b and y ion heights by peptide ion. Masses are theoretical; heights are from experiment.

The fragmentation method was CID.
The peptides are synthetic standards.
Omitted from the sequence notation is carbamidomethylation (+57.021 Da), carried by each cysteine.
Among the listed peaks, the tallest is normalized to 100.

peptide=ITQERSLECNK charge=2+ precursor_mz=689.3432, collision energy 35
'215.139' '1' = b2
'261.156' '8' = y2
'343.198' '2' = b3
'421.186' '39' = y3
'453.727' '2' = y7 2+
'472.240' '3' = b4
'518.248' '2' = y8 2+
'550.229' '16' = y4
'559.269' '2' = b9 2+
'582.277' '21' = y9 2+
'616.290' '5' = b10 2+
'628.341' '17' = b5
'632.801' '41' = y10 2+
'663.313' '9' = y5
'715.373' '9' = b6
'750.345' '12' = y6
'828.457' '35' = b7
'906.446' '16' = y7
'957.500' '100' = b8
'1035.489' '7' = y8
'1117.531' '22' = b9
'1163.547' '8' = y9
'1231.574' '22' = b10
'1264.595' '1' = y10

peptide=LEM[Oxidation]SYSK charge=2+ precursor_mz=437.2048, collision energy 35
'147.113' '2' = y1
'234.145' '6' = y2
'243.134' '31' = b2
'316.141' '3' = y5 2+
'380.663' '5' = y6 2+
'390.169' '6' = b3
'397.208' '4' = y3
'477.201' '1' = b4
'484.240' '16' = y4
'631.276' '100' = y5
'640.265' '2' = b5
'727.297' '2' = b6
'760.318' '22' = y6

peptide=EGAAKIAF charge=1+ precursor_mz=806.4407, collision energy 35
'258.108' '1' = b3
'329.146' '12' = b4
'457.241' '24' = b5
'478.302' '7' = y4
'549.340' '4' = y5
'570.325' '100' = b6
'620.377' '16' = y6
'641.362' '93' = b7
'677.398' '10' = y7

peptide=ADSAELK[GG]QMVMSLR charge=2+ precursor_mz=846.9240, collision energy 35
'274.103' '1' = b3
'288.203' '10' = y2
'345.140' '2' = b4
'375.235' '48' = y3
'474.183' '8' = b5
'506.276' '100' = y4
'544.756' '2' = b9 2+
'553.794' '6' = y8 2+
'587.267' '17' = b6
'605.344' '52' = y5
'610.336' '18' = y9 2+
'659.810' '2' = b11 2+
'674.857' '7' = y10 2+
'703.326' '2' = b12 2+
'710.376' '12' = y11 2+
'736.384' '57' = y6
'753.892' '37' = y12 2+
'811.405' '14' = y13 2+
'829.405' '65' = b7
'864.443' '89' = y7
'957.464' '14' = b8
'1088.504' '19' = b9
'1106.581' '68' = y8
'1187.573' '38' = b10
'1219.665' '35' = y9
'1318.613' '29' = b11
'1348.708' '11' = y10
'1405.645' '7' = b12
'1419.745' '2' = y11
'1518.729' '11' = b13